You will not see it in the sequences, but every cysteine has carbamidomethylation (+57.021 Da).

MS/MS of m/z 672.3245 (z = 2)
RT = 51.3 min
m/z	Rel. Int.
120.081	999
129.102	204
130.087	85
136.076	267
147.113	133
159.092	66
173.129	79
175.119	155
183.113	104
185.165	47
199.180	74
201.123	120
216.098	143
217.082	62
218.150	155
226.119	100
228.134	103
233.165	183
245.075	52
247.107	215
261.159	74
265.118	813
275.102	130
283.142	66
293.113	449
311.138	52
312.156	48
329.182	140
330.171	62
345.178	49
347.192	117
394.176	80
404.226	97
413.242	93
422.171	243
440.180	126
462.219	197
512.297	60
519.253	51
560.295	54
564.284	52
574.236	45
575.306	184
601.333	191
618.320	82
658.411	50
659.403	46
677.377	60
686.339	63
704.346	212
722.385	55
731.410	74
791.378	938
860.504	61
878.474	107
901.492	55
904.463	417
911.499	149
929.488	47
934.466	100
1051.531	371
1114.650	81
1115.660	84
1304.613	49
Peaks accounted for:
- 147.113: y1
- 218.150: y2
- 347.192: y3
- 462.219: y4
- 575.306: y5
- 704.346: y6
- 791.378: y7
- 904.463: y8
- 1051.531: y9
- 293.113: b2
- 440.180: b3
- 129.102: y1-18
- 130.087: y1-17
- 201.123: y2-17
- 329.182: y3-18
- 686.339: y6-18
- 275.102: b2-18
- 422.171: b3-18
- 265.118: a2
- 217.082: int(SE)
- 233.165: int(FL-28)
- 245.075: int(DE)
- 261.159: int(FL)
- 283.142: int(YF-28)
- 311.138: int(YF)
- 120.081: imm. F
- 136.076: imm. Y
Matches:
1. EYFLSEIDEAK (prob. 99%)
Modified residues: none | Formula: C61H90N12O22 | Matched intensity: 69% | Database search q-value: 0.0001 | Source protein: Kelch-like protein 41 (KLHL41, O60662) | Residues whose order the peaks leave open: E1-Y2

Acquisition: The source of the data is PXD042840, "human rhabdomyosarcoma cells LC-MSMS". organism=Homo sapiens. Sample details: run type: blank. Digestion protease: trypsin. Peptides were fragmented with HCD and the spectra were recorded on Q Exactive HF.